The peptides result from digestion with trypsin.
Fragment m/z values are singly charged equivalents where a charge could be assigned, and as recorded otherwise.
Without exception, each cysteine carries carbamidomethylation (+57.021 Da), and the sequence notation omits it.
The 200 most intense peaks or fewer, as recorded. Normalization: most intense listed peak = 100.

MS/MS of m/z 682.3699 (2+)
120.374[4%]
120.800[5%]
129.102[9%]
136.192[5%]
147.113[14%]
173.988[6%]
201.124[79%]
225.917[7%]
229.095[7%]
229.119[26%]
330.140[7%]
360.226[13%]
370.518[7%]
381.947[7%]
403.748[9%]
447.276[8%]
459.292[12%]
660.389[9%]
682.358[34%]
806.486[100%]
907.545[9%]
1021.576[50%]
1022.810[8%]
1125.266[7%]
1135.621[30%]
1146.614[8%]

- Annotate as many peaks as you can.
  - 129.102: y1-H2O
- 147.113: y1
- 201.124: a2
- 229.095: internal NGG
- 229.119: b2
- 330.140: internal NGGT
- 360.226: y4
- 403.748: y8^2
- 447.276: internal PLHV
- 459.292: y5
- 806.486: y8
- 907.545: y9
- 1021.576: y11
- 1135.621: y12

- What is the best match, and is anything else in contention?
  DLNGGTPLHVAAAK (99%)

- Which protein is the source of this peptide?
  Protein phosphatase 1 regulatory subunit 12B isoform X1 (LOC113508672, A0A7E5X556, Trichoplusia ni), residues 198 to 211.

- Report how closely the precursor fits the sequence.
  That is an error of -0.2 ppm, since the calculated m/z is 682.3701.

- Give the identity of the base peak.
  m/z 806.486 represents y8, namely the last 8 residues (PLHVAAAK), charge 1+.

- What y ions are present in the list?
  y1, y4, y5, y8, y9, y11 and y12.